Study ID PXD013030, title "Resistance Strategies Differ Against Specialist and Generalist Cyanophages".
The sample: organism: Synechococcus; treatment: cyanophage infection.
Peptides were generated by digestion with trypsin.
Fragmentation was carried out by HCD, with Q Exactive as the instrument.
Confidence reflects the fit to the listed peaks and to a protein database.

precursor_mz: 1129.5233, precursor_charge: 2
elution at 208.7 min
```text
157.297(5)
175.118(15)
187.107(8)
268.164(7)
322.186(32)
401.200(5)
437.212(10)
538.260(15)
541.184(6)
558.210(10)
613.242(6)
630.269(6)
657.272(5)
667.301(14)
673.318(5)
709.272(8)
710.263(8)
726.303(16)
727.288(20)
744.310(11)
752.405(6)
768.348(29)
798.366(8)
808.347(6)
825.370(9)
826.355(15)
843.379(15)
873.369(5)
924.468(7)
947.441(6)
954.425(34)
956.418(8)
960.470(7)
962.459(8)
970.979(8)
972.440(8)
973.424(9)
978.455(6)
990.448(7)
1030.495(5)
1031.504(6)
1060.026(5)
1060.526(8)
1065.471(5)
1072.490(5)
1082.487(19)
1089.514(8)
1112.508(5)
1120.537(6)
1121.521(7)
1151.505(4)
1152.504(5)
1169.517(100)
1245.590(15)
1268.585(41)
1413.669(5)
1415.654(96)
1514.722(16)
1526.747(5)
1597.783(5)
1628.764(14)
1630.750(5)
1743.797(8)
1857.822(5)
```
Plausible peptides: {"VSVDNDNVFVSQWTETDFR": "almost certain"}
Mods: none
Molecular formula: C99H144N26O35
Calculated monoisotopic mass: 2257.0287 Da
Error: +1.5 ppm
Matched intensity: 76%
Cleavages seen: 16 of 18
Observed mass: 2257.032 Da
Cleavage: one end was not made by the enzyme
Order not shown by the fragments: V1-S2, V3-D4
Assigned peaks: y1+ = 175.118; b2+ = 187.107; b3-H2O+ = 268.164; y2+ = 322.186; b4+ = 401.200; y3+ = 437.212; y4+ = 538.260; b6-NH3+ = 613.242; b6+ = 630.269; y5+ = 667.301; b7-H2O+ = 726.303; b7-NH3+ = 727.288; b7+ = 744.310; y6+ = 768.348; b8-H2O+ = 825.370; b8-NH3+ = 826.355; b8+ = 843.379; y7+ = 954.425; a9+ = 962.459; b9-H2O+ = 972.440; b9-NH3+ = 973.424; b9+ = 990.448; b10-NH3+ = 1072.490; y8+ = 1082.487; b10+ = 1089.514; y9-H2O+ = 1151.505; y9-H2O+ 13C = 1152.504; y9+ = 1169.517; y10+ = 1268.585; y11+ = 1415.654; y12+ = 1514.722; y13+ = 1628.764; y14+ = 1743.797; y15+ = 1857.822